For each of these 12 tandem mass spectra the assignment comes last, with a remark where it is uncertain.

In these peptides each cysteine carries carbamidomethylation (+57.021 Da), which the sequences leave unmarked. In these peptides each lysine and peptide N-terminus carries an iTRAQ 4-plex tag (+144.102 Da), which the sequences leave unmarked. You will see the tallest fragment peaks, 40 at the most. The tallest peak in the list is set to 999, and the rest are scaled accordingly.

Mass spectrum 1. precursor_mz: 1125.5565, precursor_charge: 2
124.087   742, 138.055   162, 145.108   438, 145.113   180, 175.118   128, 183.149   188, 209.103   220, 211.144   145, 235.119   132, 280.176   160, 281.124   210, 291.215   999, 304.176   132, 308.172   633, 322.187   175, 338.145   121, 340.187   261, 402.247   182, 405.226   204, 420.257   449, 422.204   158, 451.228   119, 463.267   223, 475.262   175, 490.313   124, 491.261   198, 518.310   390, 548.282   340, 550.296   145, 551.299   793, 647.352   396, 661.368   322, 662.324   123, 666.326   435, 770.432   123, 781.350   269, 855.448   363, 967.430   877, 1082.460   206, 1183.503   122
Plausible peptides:
1. YPIEHGIITN[+0.9840]WDDMEK (98%)
Neutral mass: 2249.098 Da
Peak assignments: 291.215 [y1] | 420.257 [y2] | 551.299 [y3] | 666.326 [y4] | 781.350 [y5] | 967.430 [y6] | 1082.460 [y7] | 1183.503 [y8] | 308.172 [b1] | 405.226 [b2] | 518.310 [b3] | 647.352 [b4] | 402.247 [y2-H2O] | 280.176 [a1] | 490.313 [a3] | 183.149 [PI-CO internal] | 211.144 [PI internal] | 340.187 [PIE internal] | 145.108 [whole tag]

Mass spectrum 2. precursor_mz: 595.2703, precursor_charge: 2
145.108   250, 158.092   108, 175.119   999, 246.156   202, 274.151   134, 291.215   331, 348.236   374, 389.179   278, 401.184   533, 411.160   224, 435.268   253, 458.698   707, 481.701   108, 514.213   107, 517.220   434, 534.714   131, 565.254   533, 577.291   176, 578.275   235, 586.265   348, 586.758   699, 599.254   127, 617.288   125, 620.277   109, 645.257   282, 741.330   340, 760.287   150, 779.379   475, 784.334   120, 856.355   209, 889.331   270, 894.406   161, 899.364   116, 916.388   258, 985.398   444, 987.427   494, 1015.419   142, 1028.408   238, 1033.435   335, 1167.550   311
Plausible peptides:
1. EDAANNYAR, carrying a sodium ion in place of a proton (+21.982 Da) at an undetermined site (90%)
Neutral mass: 1188.526 Da
Peak assignments: 175.119 [y1] | 246.156 [y2] | 779.379 [y7] | 916.388 [y8] | 458.698 [y8++] | 274.151 [b1] | 411.160 [b2] | 1015.419 [b8] | 158.092 [y1-NH3] | 620.277 [y5-NH3] | 899.364 [y8-NH3] | 987.427 [a8] | 586.265 [prec-H2O++] | 586.758 [prec-NH3++] | 145.108 [whole tag]

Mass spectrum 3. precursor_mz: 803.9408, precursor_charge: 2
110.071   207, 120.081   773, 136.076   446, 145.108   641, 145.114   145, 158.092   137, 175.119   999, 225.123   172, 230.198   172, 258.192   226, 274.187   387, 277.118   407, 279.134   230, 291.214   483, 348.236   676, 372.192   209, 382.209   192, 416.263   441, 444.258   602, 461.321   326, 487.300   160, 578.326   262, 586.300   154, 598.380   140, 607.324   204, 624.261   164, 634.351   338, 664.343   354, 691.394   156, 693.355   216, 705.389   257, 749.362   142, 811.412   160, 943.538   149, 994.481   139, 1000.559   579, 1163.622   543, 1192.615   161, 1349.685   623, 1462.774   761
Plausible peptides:
1. LGEYGFQN[-17.0265]AILVR (30%)
2. LGEYGFQN[-17.0265]ALIVR (30%)
3. LGEYGFQ[-17.0265]NAILVR (15%)
4. none of these (25%)
Neutral mass: 1605.867 Da
Peak assignments for the first candidate: 175.119 [y1] | 274.187 [y2] | 943.538 [y8] | 1000.559 [y9] | 1163.622 [y10] | 1349.685 [y12] | 258.192 [b1] | 444.258 [b3] | 607.324 [b4] | 664.343 [b5] | 811.412 [b6] | 158.092 [y1-NH3] | 230.198 [a1] | 416.263 [a3] | 120.081 [immonium F] | 136.076 [immonium Y] | 145.108 [whole tag]

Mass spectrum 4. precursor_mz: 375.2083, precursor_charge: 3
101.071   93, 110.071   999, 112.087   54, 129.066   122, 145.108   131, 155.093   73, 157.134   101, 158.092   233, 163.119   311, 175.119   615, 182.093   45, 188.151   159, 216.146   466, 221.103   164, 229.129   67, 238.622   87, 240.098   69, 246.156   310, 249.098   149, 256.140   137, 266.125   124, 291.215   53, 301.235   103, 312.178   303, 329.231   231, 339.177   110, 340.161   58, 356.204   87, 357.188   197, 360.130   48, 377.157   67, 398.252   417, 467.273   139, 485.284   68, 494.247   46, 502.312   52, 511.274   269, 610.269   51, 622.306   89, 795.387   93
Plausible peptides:
1. ALS[-18.0106]SQHQAR (75%)
2. ALSS[-18.0106]QHQAR (15%)
Localization is not certain.
Neutral mass: 1122.603 Da
Peak assignments for the first candidate: 175.119 [y1] | 246.156 [y2] | 511.274 [y4] | 256.140 [y4++] | 795.387 [y7] | 216.146 [b1] | 329.231 [b2] | 398.252 [b3] | 485.284 [b4] | 158.092 [y1-NH3] | 229.129 [y2-NH3] | 356.204 [y3-H2O] | 357.188 [y3-NH3] | 494.247 [y4-NH3] | 622.306 [y5-NH3] | 467.273 [b4-H2O] | 188.151 [a1] | 301.235 [a2] | 266.125 [QH internal] | 101.071 [immonium Q] | 110.071 [immonium H] | 112.087 [immonium R-NH3] | 145.108 [whole tag]

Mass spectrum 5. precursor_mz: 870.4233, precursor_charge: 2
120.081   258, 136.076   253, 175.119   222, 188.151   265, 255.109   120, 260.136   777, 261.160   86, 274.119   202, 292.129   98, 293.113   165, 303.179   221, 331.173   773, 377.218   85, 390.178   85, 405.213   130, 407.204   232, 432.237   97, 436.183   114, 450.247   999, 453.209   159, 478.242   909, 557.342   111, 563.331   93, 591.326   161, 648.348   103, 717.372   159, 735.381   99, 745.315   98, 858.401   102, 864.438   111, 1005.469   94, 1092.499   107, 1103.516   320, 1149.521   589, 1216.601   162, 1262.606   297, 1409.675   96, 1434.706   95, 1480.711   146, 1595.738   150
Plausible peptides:
1. DAFLGSFLYEYS[+27.9949]R (90%)
Neutral mass: 1738.832 Da
Peak assignments: 175.119 [y1] | 453.209 [y3] | 745.315 [y5] | 858.401 [y6] | 1005.469 [y7] | 1092.499 [y8] | 1149.521 [y9] | 1262.606 [y10] | 1409.675 [y11] | 1480.711 [y12] | 260.136 [b1] | 331.173 [b2] | 478.242 [b3] | 591.326 [b4] | 648.348 [b5] | 735.381 [b6] | 436.183 [y3-NH3] | 717.372 [b6-H2O] | 864.438 [b7-H2O] | 303.179 [a2] | 450.247 [a3] | 563.331 [a4] | 261.160 [FL internal] | 274.119 [GSF-H2O internal] | 292.129 [GSF internal] | 293.113 [YE internal] | 405.213 [FLGS internal] | 120.081 [immonium F] | 136.076 [immonium Y]

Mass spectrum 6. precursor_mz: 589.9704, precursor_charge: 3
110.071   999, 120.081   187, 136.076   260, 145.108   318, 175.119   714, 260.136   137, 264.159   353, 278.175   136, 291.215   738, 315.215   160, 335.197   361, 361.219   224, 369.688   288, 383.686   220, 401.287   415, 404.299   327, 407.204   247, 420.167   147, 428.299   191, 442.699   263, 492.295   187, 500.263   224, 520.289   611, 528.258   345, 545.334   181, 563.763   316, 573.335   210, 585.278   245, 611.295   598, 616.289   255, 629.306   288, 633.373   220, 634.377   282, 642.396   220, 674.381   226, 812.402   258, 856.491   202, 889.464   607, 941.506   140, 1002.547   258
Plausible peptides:
1. AVLVDLEPGTMDSVR with a sodium ion in place of a proton (+21.982 Da) (unlocalised) (40%)
2. none of these (60%)
Neutral mass: 1766.889 Da
Peak assignments: 175.119 [y1] | 361.219 [y3] | 442.699 [y8++] | 563.763 [y10++] | 315.215 [b2] | 428.299 [b3] | 642.396 [b5] | 145.108 [whole tag]

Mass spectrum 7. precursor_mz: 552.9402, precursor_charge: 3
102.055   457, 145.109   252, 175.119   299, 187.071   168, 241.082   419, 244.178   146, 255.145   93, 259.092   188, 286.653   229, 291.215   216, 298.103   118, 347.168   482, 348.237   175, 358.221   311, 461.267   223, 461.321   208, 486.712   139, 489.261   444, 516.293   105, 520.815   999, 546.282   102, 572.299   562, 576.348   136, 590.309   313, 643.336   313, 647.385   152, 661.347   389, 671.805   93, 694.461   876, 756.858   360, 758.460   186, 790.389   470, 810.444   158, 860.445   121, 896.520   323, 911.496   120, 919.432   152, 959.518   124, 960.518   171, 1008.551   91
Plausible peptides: unknown
Neutral mass: 1655.799 Da

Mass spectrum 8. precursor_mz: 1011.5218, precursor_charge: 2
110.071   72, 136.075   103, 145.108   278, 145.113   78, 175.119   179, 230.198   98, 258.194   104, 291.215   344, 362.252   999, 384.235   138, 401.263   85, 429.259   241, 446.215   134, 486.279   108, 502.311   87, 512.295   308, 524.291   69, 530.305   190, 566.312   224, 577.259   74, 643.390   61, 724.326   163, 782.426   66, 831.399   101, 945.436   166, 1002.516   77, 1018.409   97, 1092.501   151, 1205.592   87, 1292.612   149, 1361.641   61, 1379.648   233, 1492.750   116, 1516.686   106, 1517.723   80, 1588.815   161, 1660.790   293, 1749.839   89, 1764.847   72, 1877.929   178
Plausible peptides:
1. LGNTISSLFGGGTSSDAK with a sodium ion in place of a proton (+21.982 Da) (unlocalised) (90%)
Neutral mass: 2021.029 Da
Peak assignments: 291.215 [y1] | 362.252 [y2] | 831.399 [y7] | 945.436 [y9] | 1092.501 [y10] | 1205.592 [y11] | 1292.612 [y12] | 1379.648 [y13] | 1492.750 [y14] | 1764.847 [y17] | 258.194 [b1] | 429.259 [b3] | 530.305 [b4] | 643.390 [b5] | 1660.790 [b16] | 1361.641 [y13-H2O] | 512.295 [b4-H2O] | 230.198 [a1] | 401.263 [a3] | 502.311 [a4] | 1002.516 [prec-H2O++] | 145.108 [whole tag]

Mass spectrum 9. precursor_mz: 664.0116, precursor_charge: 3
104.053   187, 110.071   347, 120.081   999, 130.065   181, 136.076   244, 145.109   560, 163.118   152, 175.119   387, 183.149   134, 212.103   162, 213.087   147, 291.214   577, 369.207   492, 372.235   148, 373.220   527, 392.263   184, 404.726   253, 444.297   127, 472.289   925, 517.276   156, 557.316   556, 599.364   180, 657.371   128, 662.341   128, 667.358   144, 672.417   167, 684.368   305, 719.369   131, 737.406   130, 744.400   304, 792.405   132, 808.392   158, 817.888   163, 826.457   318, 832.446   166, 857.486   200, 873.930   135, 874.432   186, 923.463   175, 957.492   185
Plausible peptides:
1. VINQILTEMDGMSTK, carrying a sodium ion in place of a proton (+21.982 Da) at an undetermined site (40%)
2. none of these (60%)
Neutral mass: 1989.013 Da
Peak assignments: 291.214 [y1] | 392.263 [y2] | 667.358 [y5] | 873.930 [y14++] | 599.364 [b4] | 104.053 [immonium M] | 145.109 [whole tag] | 874.432 [y14++ isotope]

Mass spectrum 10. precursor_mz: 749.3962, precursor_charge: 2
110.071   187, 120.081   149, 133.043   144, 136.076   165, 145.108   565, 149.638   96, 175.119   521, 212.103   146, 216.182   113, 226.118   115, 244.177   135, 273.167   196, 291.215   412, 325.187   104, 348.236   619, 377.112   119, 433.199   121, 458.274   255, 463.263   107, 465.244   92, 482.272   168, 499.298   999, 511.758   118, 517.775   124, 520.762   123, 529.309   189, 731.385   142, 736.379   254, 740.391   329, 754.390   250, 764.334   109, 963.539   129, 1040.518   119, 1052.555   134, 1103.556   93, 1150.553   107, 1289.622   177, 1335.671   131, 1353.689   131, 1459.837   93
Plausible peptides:
1. VVDALGNAIDGK with a calcium ion in place of two protons (+37.947 Da) (unlocalised) (40%)
2. none of these (60%)
Neutral mass: 1496.778 Da
Peak assignments: 291.215 [y1] | 348.236 [y2] | 1040.518 [y9] | 520.762 [y9++] | 244.177 [b1] | 458.274 [b3] | 529.309 [b4] | 1150.553 [b10] | 511.758 [y9-H2O++] | 216.182 [a1] | 740.391 [prec-H2O++] | 145.108 [whole tag]

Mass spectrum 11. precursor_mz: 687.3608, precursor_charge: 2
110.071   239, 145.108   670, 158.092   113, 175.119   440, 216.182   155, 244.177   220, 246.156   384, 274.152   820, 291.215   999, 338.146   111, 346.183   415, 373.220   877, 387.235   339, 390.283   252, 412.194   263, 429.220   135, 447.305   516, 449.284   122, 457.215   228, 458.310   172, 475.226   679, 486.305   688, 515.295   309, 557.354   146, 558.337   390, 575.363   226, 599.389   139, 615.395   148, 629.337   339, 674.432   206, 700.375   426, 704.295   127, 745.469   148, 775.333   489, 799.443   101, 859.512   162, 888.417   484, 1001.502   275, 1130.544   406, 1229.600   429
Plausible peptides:
1. VEIIANDQ[+0.9840]GNR (50%)
2. VEIIANDQGN[+0.9840]R (45%)
3. VEIIAN[+0.9840]DQGNR (5%)
Localization is not certain.
Neutral mass: 1372.707 Da
Peak assignments for the first candidate: 175.119 [y1] | 346.183 [y3] | 475.226 [y4] | 704.295 [y6] | 775.333 [y7] | 888.417 [y8] | 1001.502 [y9] | 1130.544 [y10] | 244.177 [b1] | 373.220 [b2] | 486.305 [b3] | 599.389 [b4] | 158.092 [y1-NH3] | 457.215 [y4-H2O] | 216.182 [a1] | 458.310 [a3] | 145.108 [whole tag]

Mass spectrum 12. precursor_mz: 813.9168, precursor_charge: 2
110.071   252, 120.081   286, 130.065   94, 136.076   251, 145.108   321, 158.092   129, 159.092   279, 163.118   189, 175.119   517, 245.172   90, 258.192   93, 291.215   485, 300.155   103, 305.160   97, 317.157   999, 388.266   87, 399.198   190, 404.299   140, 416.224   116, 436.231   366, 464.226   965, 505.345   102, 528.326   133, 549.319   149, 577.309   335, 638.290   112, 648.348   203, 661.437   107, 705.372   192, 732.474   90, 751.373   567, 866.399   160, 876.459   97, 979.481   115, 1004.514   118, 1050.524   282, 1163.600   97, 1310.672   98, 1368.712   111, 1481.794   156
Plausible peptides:
1. GDFIALDLGGSS[+27.9949]FR (45%)
2. GDFIALDLGGS[+27.9949]SFR (45%)
Localization is not certain.
Neutral mass: 1625.819 Da
Peak assignments for the first candidate: 175.119 [y1] | 638.290 [y6] | 751.373 [y7] | 866.399 [y8] | 979.481 [y9] | 1050.524 [y10] | 1163.600 [y11] | 1310.672 [y12] | 317.157 [b2] | 464.226 [b3] | 577.309 [b4] | 648.348 [b5] | 876.459 [b7] | 158.092 [y1-NH3] | 305.160 [y2-NH3] | 436.231 [a3] | 549.319 [a4] | 300.155 [ALD internal] | 120.081 [immonium F] | 145.108 [whole tag]

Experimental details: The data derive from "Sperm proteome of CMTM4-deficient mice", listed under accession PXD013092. The sample derives from Mus musculus. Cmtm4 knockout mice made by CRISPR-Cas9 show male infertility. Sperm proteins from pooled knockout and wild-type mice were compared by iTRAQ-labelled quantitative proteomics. Pooled sperm proteins reduced with DTT, alkylated with iodoacetamide, trypsin digested overnight, iTRAQ labelled; analysed on a Q Exactive. Recorded for this sample: material: sperm; itraq mix: Cmtm4 knockout and wild type. Protease: trypsin. Instrument | Q Exactive.